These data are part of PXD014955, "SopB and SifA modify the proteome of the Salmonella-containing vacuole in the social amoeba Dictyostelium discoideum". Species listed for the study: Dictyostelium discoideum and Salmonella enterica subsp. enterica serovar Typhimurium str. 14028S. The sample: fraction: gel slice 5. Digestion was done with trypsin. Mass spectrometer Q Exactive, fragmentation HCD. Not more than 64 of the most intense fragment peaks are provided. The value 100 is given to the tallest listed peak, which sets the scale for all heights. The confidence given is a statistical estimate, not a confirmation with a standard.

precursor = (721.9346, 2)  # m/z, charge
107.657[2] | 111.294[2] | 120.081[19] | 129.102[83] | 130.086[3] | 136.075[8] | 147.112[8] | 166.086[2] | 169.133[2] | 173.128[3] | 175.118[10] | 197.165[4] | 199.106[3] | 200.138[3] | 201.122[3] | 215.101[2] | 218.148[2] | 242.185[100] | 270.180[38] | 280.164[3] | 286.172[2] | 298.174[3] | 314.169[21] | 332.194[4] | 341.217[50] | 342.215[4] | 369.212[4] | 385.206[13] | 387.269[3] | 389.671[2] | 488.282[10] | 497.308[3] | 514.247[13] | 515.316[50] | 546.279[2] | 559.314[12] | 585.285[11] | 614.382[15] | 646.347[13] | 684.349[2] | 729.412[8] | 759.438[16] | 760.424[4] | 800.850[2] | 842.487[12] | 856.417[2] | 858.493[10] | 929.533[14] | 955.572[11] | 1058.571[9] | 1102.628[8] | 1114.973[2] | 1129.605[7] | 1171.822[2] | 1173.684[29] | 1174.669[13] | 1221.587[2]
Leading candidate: [+57.0215]-VIAFLLDVPTVAK - 70%; alternatively other - 30%
Ion assignments:
  147.112 y1
  218.148 y2
  515.316 y5
  614.382 y6
  729.412 y7
  842.487 y8
  955.572 y9
  1102.628 y10
  1173.684 y11
  270.180 b2
  341.217 b3
  488.282 b4
  130.086 y1-NH3
  200.138 y2-H2O
  201.122 y2-NH3
  497.308 y5-H2O
  129.102 a1
  242.185 a2
  199.106 int PT
  215.101 int DV
  280.164 int VPT-H2O
  298.174 int VPT
  332.194 int IAF
  369.212 int PTVA
  120.081 immonium F